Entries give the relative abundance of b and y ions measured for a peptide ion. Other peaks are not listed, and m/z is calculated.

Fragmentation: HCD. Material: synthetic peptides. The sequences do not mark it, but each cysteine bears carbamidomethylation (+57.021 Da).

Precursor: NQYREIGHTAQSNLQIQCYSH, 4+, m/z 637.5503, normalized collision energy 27
[156.077, 9%] [y1];
[243.109, 11%] [y2];
[283.605, 2%] [y4²⁺];
[347.634, 9%] [y5²⁺];
[404.176, 8%] [y6²⁺];
[406.172, 9%] [y3];
[433.546, 3%] [b11³⁺];
[462.557, 1%] [b12³⁺];
[468.206, 1%] [y7²⁺];
[499.744, 2%] [b8²⁺];
[500.571, 7%] [b13³⁺];
[524.748, 2%] [y8²⁺];
[538.266, 14%] [b14³⁺];
[550.268, 3%] [b9²⁺];
[562.273, 1%] [b4];
[566.203, 26%] [y4];
[585.786, 4%] [b10²⁺];
[618.647, 1%] [b16³⁺];
[649.815, 21%] [b11²⁺];
[691.316, 1%] [b5];
[693.331, 15%] [b12²⁺];
[694.261, 29%] [y5];
[750.353, 100%] [b13²⁺];
[804.400, 3%] [b6];
[806.895, 47%] [b14²⁺];
[861.421, 3%] [b7];
[870.924, 51%] [b15²⁺];
[927.466, 6%] [b16²⁺];
[935.404, 10%] [y7];
[998.480, 3%] [b8];
[1099.528, 2%] [b9];
[1170.565, 1%] [b10]

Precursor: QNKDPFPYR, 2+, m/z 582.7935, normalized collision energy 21
[175.119, 1%] [y1];
[243.109, 1%] [b2];
[435.235, 1%] [y3];
[461.743, 1%] [y7²⁺];
[486.231, 4%] [b4];
[518.764, 1%] [y8²⁺];
[582.303, 22%] [y4];
[583.283, 100%] [b5];
[679.356, 11%] [y5];
[794.383, 2%] [y6];
[922.478, 1%] [y7]

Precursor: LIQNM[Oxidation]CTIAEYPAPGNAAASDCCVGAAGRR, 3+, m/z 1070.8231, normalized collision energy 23
[175.119, 1%] [y1];
[227.175, 13%] [b2];
[294.172, 3%] [y6²⁺];
[343.706, 1%] [y7²⁺];
[355.234, 17%] [b3];
[388.242, 2%] [y3];
[423.722, 2%] [y8²⁺];
[469.277, 6%] [b4];
[503.737, 15%] [y9²⁺];
[561.251, 5%] [y10²⁺];
[587.337, 1%] [y6];
[604.767, 15%] [y11²⁺];
[616.312, 15%] [b5];
[640.285, 13%] [y12²⁺];
[675.804, 13%] [y13²⁺];
[711.322, 7%] [y14²⁺];
[768.344, 3%] [y15²⁺];
[776.343, 6%] [b6];
[796.854, 2%] [y16²⁺];
[845.381, 73%] [y17²⁺];
[877.391, 6%] [b7];
[880.899, 6%] [y18²⁺];
[929.426, 100%] [y19²⁺];
[1006.467, 4%] [y9];
[1010.957, 51%] [y20²⁺];
[1061.512, 8%] [b9];
[1075.479, 29%] [y21²⁺];
[1110.997, 60%] [y22²⁺];
[1167.539, 14%] [y23²⁺];
[1190.554, 11%] [b10];
[1218.063, 12%] [y24²⁺];
[1298.078, 11%] [y25²⁺];
[1353.618, 13%] [b11];
[1371.596, 3%] [y26²⁺];
[1428.618, 9%] [y27²⁺];
[1492.647, 3%] [y28²⁺];
[1521.708, 4%] [b13]

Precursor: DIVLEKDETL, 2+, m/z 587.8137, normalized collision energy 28
[132.102, 21%] [y1];
[229.118, 100%] [b2];
[233.150, 15%] [y2];
[328.187, 48%] [b3];
[424.224, 3%] [y7²⁺];
[441.271, 8%] [b4];
[471.743, 1%] [b8²⁺];
[473.758, 6%] [y8²⁺];
[570.313, 4%] [b5];
[605.314, 24%] [y5];
[734.357, 55%] [y6];
[813.435, 3%] [b7];
[847.441, 74%] [y7];
[942.478, 13%] [b8];
[946.509, 57%] [y8];
[1043.526, 7%] [b9]

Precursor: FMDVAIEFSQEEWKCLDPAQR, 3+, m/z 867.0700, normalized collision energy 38
[175.119, 7%] [y1];
[279.116, 9%] [b2];
[303.178, 2%] [y2];
[374.215, 2%] [y3];
[394.143, 28%] [b3];
[471.267, 100%] [y4];
[493.212, 2%] [b4];
[564.249, 2%] [b5];
[586.294, 3%] [y5];
[587.295, 2%] [y9²⁺];
[699.378, 3%] [y6];
[806.375, 1%] [b7];
[823.883, 1%] [y13²⁺];
[859.409, 11%] [y7];
[897.417, 1%] [y14²⁺];
[953.444, 1%] [b8];
[961.939, 1%] [y15²⁺];
[987.504, 9%] [y8];
[1173.583, 5%] [y9];
[1302.626, 4%] [y10];
[1431.669, 3%] [y11];
[1646.759, 2%] [y13];
[1793.828, 1%] [y14]

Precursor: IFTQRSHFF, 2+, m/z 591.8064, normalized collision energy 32
[166.086, 17%] [y1];
[261.160, 20%] [b2];
[313.155, 26%] [y2];
[362.207, 3%] [b3];
[435.733, 35%] [b7²⁺];
[450.214, 4%] [y3];
[461.730, 17%] [y7²⁺];
[509.267, 21%] [b8²⁺];
[535.264, 23%] [y8²⁺];
[646.367, 6%] [b5];
[693.347, 6%] [y5];
[733.399, 14%] [b6];
[821.405, 18%] [y6];
[870.458, 60%] [b7];
[922.453, 100%] [y7];
[1069.521, 41%] [y8]

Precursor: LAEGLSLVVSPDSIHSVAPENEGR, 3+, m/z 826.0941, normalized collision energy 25
[175.119, 8%] [y1];
[185.128, 35%] [b2];
[232.140, 7%] [y2];
[314.171, 15%] [b3];
[371.193, 36%] [b4];
[484.277, 29%] [b5];
[571.309, 20%] [b6];
[648.321, 7%] [y12²⁺];
[684.393, 14%] [b7];
[701.321, 21%] [y6];
[754.360, 45%] [y14²⁺];
[772.358, 26%] [y7];
[783.461, 15%] [b8];
[797.876, 70%] [y15²⁺];
[847.411, 100%] [y16²⁺];
[871.427, 6%] [y8];
[896.945, 79%] [y17²⁺];
[953.487, 27%] [y18²⁺];
[958.459, 15%] [y9];
[997.003, 61%] [y19²⁺];
[1053.545, 13%] [y20²⁺];
[1095.518, 9%] [y10];
[1146.577, 10%] [y22²⁺]

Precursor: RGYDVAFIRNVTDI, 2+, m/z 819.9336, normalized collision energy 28
[492.220, 35%] [b4];
[539.793, 4%] [b9²⁺];
[591.289, 3%] [b5];
[596.815, 2%] [b10²⁺];
[646.349, 2%] [b11²⁺];
[662.326, 1%] [b6];
[696.873, 3%] [b12²⁺];
[717.389, 1%] [y6];
[754.386, 100%] [b13²⁺];
[809.394, 3%] [b7];
[922.478, 3%] [b8];
[977.541, 1%] [y8];
[1048.579, 2%] [y9];
[1147.647, 24%] [y10];
[1482.759, 3%] [y13]

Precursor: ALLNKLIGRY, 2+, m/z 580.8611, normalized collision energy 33
[182.081, 4%] [y1];
[185.128, 74%] [b2];
[298.213, 19%] [b3];
[338.182, 3%] [y2];
[375.237, 13%] [y6²⁺];
[395.204, 49%] [y3];
[412.255, 7%] [b4];
[432.259, 31%] [y7²⁺];
[488.801, 49%] [y8²⁺];
[490.324, 8%] [b9²⁺];
[508.288, 75%] [y4];
[540.350, 4%] [b5];
[545.343, 22%] [y9²⁺];
[621.372, 100%] [y5];
[653.434, 11%] [b6];
[749.467, 41%] [y6];
[766.519, 3%] [b7];
[823.540, 1%] [b8];
[863.510, 65%] [y7];
[976.594, 36%] [y8];
[1089.678, 1%] [y9]